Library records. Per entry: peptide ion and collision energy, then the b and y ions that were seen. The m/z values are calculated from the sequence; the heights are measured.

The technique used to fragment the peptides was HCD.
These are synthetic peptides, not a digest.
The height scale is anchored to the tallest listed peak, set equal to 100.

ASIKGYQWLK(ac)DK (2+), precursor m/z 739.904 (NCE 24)
1) 1332.695=13 b11
2) 1217.668=12 b10
3) 1207.647=19 y9
4) 1079.552=100 y8
5) 1047.562=13 b9
6) 1022.531=12 y7
7) 934.478=8 b8
8) 859.467=11 y6
9) 748.399=11 b7
10) 731.409=48 y5
11) 704.385=14 y11²⁺
12) 660.869=31 y10²⁺
13) 620.340=7 b6
14) 609.338=2 b10²⁺
15) 604.327=61 y9²⁺
16) 545.329=10 y4
17) 457.277=7 b5
18) 432.245=18 y3
19) 400.255=7 b4
20) 272.160=2 b3
21) 262.140=11 y2
22) 147.113=9 y1

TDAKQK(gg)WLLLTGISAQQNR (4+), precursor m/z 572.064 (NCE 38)
1) 1200.670=3 y11
2) 1198.658=6 b9
3) 1087.585=4 y10
4) 1085.574=7 b8
5) 974.501=7 y9
6) 972.490=3 b7
7) 873.454=11 y8
8) 816.432=6 y7
9) 786.410=9 b6
10) 735.409=5 b12²⁺
11) 703.348=100 y6
12) 656.375=7 b10²⁺
13) 616.316=45 y5
14) 599.833=7 b9²⁺
15) 545.279=72 y4
16) 544.273=9 b5
17) 543.291=8 b8²⁺
18) 486.749=3 b7²⁺
19) 417.220=52 y3
20) 416.214=4 b4
21) 352.178=2 y6²⁺
22) 308.662=3 y5²⁺
23) 289.162=17 y2
24) 288.119=6 b3
25) 273.143=4 y4²⁺
26) 217.082=25 b2
27) 175.119=17 y1

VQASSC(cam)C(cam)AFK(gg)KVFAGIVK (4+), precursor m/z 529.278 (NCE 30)
1) 908.466=35 y15²⁺
2) 864.950=59 y14²⁺
3) 861.556=19 y8
4) 821.434=58 y13²⁺
5) 741.419=100 y12²⁺
6) 733.461=29 y7
7) 661.403=57 y11²⁺
8) 634.392=50 y6
9) 633.266=6 b6
10) 629.659=33 y16³⁺
11) 625.885=75 y10²⁺
12) 605.980=25 y15³⁺
13) 576.969=26 y14³⁺
14) 552.350=33 y9²⁺
15) 547.958=24 y13³⁺
16) 494.615=3 y12³⁺
17) 487.324=31 y5
18) 473.235=7 b5
19) 431.281=9 y8²⁺
20) 416.287=14 y4
21) 386.203=7 b4
22) 317.700=3 y6²⁺
23) 299.171=14 b3
24) 246.181=27 y2
25) 244.166=17 y5²⁺
26) 228.134=79 b2
27) 147.113=45 y1

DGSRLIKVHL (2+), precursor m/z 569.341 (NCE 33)
1) 869.520=20 b8
2) 770.452=19 b7
3) 642.357=7 b6
4) 529.273=2 b5
5) 511.827=23 y9²⁺
6) 503.793=100 b9²⁺
7) 496.324=4 y4
8) 435.264=3 b8²⁺
9) 416.189=4 b4
10) 368.229=8 y3
11) 269.161=63 y2
12) 132.102=10 y1

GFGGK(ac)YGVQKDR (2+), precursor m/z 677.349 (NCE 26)
1) 1179.579=12 b11
2) 1149.601=16 y10
3) 1092.580=6 y9
4) 1035.558=7 y8
5) 865.453=57 y7
6) 808.399=5 b8
7) 709.330=3 b7
8) 702.389=52 y6
9) 652.309=10 b6
10) 648.838=15 y11²⁺
11) 575.304=100 y10²⁺
12) 546.793=25 y9²⁺
13) 546.299=19 y4
14) 518.283=8 y8²⁺
15) 489.246=15 b5
16) 418.241=10 y3
17) 319.140=2 b4
18) 290.146=8 y2
19) 262.119=5 b3
20) 205.097=9 b2
21) 175.119=22 y1

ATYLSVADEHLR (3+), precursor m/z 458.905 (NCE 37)
1) 1039.553=7 y9
2) 926.469=57 y8
3) 839.437=23 y7
4) 740.369=100 y6
5) 669.331=37 y5
6) 554.305=57 y4
7) 463.738=6 y8²⁺
8) 425.262=31 y3
9) 420.222=8 y7²⁺
10) 370.688=18 y6²⁺
11) 336.155=1 b3
12) 335.169=8 y5²⁺
13) 288.203=15 y2
14) 277.656=3 y4²⁺
15) 213.135=4 y3²⁺
16) 175.119=28 y1
17) 173.092=18 b2

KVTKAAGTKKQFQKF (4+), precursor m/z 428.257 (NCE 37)
1) 825.462=15 y6
2) 691.401=15 y12²⁺
3) 627.354=38 y11²⁺
4) 591.835=23 y10²⁺
5) 569.308=15 y4
6) 556.317=31 y9²⁺
7) 527.806=8 y8²⁺
8) 457.313=15 b4
9) 422.240=15 y3
10) 329.218=23 b3
11) 294.181=92 y2
12) 228.171=15 b2
13) 166.086=100 y1

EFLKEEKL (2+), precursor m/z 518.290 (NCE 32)
1) 906.529=7 y7
2) 904.477=22 b7
3) 776.383=17 b6
4) 759.461=59 y6
5) 646.377=75 y5
6) 518.297=100 b4
7) 453.768=24 y7²⁺
8) 452.742=47 b7²⁺
9) 390.202=5 b3
10) 389.239=19 y3
11) 380.234=15 y6²⁺
12) 323.692=9 y5²⁺
13) 277.118=49 b2
14) 260.197=29 y2
15) 132.102=28 y1

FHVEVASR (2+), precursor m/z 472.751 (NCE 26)
1) 797.426=2 y7
2) 660.367=100 y6
3) 612.314=1 b5
4) 561.299=40 y5
5) 513.246=3 b4
6) 432.257=9 y4
7) 399.217=53 y7²⁺
8) 384.203=17 b3
9) 333.188=4 y3
10) 285.135=73 b2
11) 262.151=1 y2
12) 175.119=2 y1

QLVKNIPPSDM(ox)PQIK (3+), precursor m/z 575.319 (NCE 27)
1) 1028.508=18 y9
2) 931.455=55 y8
3) 834.403=12 y7
4) 747.371=8 y6
5) 741.903=5 y13²⁺
6) 696.440=18 b6
7) 632.344=8 y5
8) 583.356=2 b5
9) 514.758=100 y9²⁺
10) 485.308=8 y4
11) 466.231=10 y8²⁺
12) 397.250=2 b7²⁺
13) 341.218=5 b3
14) 260.197=5 y2
15) 242.150=5 b2
16) 147.113=8 y1

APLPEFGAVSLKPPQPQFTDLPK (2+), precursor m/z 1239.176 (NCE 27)
1) 1595.879=16 y14
2) 1532.847=9 b15
3) 1508.847=11 y13
4) 1395.763=16 y12
5) 1267.668=100 y11
6) 1210.683=53 b12
7) 1155.131=8 y21²⁺
8) 1117.596=18 b21²⁺
9) 1098.589=40 y20²⁺
10) 1082.588=13 b11
11) 1061.054=8 b20²⁺
12) 969.504=9 b10
13) 945.504=15 y8
14) 912.007=7 y17²⁺
15) 882.472=25 b9
16) 783.404=16 b8
17) 655.345=11 b6
18) 357.250=9 y3
19) 244.166=11 y2